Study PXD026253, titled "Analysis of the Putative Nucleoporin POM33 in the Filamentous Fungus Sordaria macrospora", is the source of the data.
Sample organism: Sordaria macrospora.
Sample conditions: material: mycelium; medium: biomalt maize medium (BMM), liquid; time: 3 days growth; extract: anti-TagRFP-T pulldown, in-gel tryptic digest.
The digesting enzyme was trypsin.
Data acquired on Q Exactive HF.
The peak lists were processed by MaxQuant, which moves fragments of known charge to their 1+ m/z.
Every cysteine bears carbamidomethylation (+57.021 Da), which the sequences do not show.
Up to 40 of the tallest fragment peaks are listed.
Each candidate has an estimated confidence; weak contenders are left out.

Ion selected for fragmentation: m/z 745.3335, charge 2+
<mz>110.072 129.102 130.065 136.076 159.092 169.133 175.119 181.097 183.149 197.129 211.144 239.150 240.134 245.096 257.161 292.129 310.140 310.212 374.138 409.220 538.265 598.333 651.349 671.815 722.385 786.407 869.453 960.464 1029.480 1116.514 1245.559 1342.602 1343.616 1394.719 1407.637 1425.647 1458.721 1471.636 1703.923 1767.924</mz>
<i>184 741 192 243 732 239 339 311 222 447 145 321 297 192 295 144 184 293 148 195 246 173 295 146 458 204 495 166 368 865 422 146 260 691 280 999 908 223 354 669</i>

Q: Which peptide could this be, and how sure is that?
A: M(+15.99)PESCFALEYAR, probable

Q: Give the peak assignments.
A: 136.08 [imm(Y)]; 175.12 [y1]; 181.10 [b2-CH4SO]; 245.10 [b2]; 310.14 [b3-CH4SO]; 374.14 [b3]; 409.22 [y3]; 538.27 [y4]; 651.35 [y5]; 671.82 [y11 2+]; 722.39 [y6]; 869.45 [y7]; 1029.48 [y8]; 1116.51 [y9]; 1245.56 [y10]; 1342.60 [y11]